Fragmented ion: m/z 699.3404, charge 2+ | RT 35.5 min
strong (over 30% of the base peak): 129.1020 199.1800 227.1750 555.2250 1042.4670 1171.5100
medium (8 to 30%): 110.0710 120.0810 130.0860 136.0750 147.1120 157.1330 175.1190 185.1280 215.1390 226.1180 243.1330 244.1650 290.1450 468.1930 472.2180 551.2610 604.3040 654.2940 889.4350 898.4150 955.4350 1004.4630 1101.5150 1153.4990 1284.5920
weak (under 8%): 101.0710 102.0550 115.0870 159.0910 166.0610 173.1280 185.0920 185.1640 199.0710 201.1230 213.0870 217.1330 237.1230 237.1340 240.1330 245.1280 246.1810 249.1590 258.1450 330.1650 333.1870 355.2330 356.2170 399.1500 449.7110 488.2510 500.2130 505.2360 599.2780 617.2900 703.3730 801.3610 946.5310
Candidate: ILESGPFVSC(+119.00)VK [good]
Modified residues: cysteinylation on C10 | Formula: C61H100N14O19S2 | Mass error: -4.9 ppm | Share of listed intensity explained: 61% | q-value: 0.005 | Protein: Serotransferrin (TF, Q29443) | Order taken from the database: none
Peak labels:
102.0550 → E immonium
120.0810 → F immonium
129.1020 → y1-H2O
130.0860 → y1-NH3
147.1120 → y1
199.1800 → a2
215.1390 → internal-LE-CO
217.1330 → internal-PF-CO
227.1750 → b2
243.1330 → internal-LE
245.1280 → internal-PF
246.1810 → y2
330.1650 → internal-LES
356.2170 → b3
449.7110 → y7²⁺
468.1930 → y3
555.2250 → y4
654.2940 → y5
801.3610 → y6
898.4150 → y7
955.4350 → y8
1042.4670 → y9
1153.4990 → y10-H2O
1171.5100 → y10
1284.5920 → y11

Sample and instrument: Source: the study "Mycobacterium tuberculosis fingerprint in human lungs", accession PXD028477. Species in the dataset: Homo sapiens and Mycobacterium tuberculosis H37Rv. Sample conditions: material: exhaled breath condensate; extract: total protein, trypsin digest. Proteins were subjected to digestion with trypsin. Measured on Q Exactive HF-X.